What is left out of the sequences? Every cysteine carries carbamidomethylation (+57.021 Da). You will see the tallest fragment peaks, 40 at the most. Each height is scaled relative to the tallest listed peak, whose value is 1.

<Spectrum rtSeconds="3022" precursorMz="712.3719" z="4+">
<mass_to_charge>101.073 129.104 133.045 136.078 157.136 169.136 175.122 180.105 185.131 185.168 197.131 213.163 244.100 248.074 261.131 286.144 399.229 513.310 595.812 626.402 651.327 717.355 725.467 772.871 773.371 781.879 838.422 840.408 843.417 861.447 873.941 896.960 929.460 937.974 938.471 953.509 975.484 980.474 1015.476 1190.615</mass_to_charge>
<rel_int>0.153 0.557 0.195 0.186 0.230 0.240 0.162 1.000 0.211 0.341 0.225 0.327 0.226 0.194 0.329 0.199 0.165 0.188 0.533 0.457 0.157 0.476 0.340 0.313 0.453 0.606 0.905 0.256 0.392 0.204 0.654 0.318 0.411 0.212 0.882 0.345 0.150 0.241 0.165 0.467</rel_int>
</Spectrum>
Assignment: VKDGLIVSCQALENEPLHSSYIMSR
Reliability: 0.90
Chemical formula: C122H200N34O40S2
Error: +16.9 ppm
Intensity explained: 64%
Protein's organism: Brochothrix thermosphacta
Neutral mass: 2845.458 Da
Residues whose order the peaks leave open: V1-L5, S8-C9, N14-E15, P16-L17, S19-S24
Matched peaks: 175.122 = y1; 843.417 = y7; 980.474 = y8; 1190.615 = y10; 595.812 = y10^2; 717.355 = y12^2; 781.879 = y13^2; 838.422 = y14^2; 873.941 = y15^2; 937.974 = y16^2; 513.310 = b5; 626.402 = b6; 725.467 = b7; 772.871 = y13-H2O^2; 773.371 = y13-NH3^2; 929.460 = y16-NH3^2; 157.136 = int(AL-CO); 185.131 = int(AL); 185.168 = int(IV-CO); 213.163 = int(IV); 248.074 = int(SC); 286.144 = int(DGL); 399.229 = int(DGLI); 101.073 = immonium Q; 133.045 = immonium C(cam); 136.078 = immonium Y

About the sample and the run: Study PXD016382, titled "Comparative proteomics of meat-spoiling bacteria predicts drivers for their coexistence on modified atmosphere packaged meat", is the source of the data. Sample details: material: bacterial cells; medium: meat simulation medium; time: exponential growth phase. enzyme=trypsin. Peptides were fragmented with HCD and the spectra were recorded on Q Exactive HF-X.